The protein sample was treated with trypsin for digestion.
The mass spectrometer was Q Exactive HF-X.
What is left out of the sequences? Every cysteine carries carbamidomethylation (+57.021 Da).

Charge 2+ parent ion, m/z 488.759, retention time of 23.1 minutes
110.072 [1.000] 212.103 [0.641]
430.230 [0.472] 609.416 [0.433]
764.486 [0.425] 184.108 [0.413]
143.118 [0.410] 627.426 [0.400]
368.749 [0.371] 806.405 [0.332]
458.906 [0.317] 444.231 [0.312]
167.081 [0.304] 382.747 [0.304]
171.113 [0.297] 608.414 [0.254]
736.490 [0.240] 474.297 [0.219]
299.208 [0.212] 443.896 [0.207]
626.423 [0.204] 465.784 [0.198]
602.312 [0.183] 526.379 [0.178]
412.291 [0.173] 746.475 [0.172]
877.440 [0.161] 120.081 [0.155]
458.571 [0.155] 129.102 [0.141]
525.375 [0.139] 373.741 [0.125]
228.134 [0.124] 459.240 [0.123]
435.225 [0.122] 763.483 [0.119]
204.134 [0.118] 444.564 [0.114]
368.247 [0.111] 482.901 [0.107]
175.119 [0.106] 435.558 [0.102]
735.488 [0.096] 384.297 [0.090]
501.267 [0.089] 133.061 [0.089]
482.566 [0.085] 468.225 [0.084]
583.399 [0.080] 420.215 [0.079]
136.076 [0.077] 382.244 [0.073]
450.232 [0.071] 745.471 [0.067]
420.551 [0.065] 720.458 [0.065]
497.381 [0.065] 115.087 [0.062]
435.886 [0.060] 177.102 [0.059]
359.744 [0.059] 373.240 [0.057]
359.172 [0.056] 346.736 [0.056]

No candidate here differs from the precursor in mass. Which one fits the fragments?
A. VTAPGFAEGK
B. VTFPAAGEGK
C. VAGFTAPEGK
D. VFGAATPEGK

C: VAGFTAPEGK. Matched b and y ions by option: 2 for A, 2 for B, 8 for C and 4 for D.

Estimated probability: 99%
Labelled peaks: immonium F 120.081, y1-H2O 129.102, a2 143.118, b2 171.113, y2 204.134, b3 228.134, y4 430.230, y5 501.267, y6 602.312, y8 806.405, y9 877.440